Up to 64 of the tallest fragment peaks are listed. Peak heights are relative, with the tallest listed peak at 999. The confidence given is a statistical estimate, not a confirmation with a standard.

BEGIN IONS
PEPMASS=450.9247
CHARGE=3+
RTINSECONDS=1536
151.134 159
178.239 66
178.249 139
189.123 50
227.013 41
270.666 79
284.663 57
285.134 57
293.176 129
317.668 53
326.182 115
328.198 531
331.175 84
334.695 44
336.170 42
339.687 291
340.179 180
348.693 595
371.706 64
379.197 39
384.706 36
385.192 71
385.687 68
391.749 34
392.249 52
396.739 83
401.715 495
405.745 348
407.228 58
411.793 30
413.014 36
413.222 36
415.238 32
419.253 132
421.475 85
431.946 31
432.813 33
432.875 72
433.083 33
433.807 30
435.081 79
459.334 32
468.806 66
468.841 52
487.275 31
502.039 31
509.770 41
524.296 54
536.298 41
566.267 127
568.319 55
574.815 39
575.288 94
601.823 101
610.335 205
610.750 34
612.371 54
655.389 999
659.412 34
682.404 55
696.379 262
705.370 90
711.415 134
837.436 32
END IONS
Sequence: SPRNLQPQRAAL (fairly confident, 90%)
Modified residues: none | Monoisotopic mass: 1349.7528 Da | Precursor error: -0.4 ppm | Matched intensity: 46% | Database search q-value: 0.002 | Protein: WD repeat- and FYVE domain-containing protein 4 (WDFY4, Q6ZS81) | Location: 1007-1018 | Stretches of unproven order: S1-L5, P7-A10
Marked peaks: y(6) 655.39 | y(6)²⁺ 328.20 | b(5) 568.32 | b(5)²⁺ 284.66 | b(6) 696.38 | b(6)²⁺ 348.69 | b(10)²⁺ 574.82 | b(11)²⁺ 610.34 | b(6)-H2O²⁺ 339.69 | b(6)-NH3²⁺ 340.18 | b(11)-NH3²⁺ 601.82 | PQRAA internal 524.30

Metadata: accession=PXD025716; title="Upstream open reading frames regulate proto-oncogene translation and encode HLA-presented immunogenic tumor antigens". The sample was taken from Homo sapiens. Sample details: material: CD34-enriched hematopoietic progenitor cells from mobilized blood; clinical group: benign (no hematological malignancy); extract: HLA class I peptides (W6/32 immunoaffinity); method: nano-LC-MS/MS, Orbitrap Fusion Lumos, CID, positive. These are peptides measured without any protease digest. The spectra were recorded with CID fragmentation.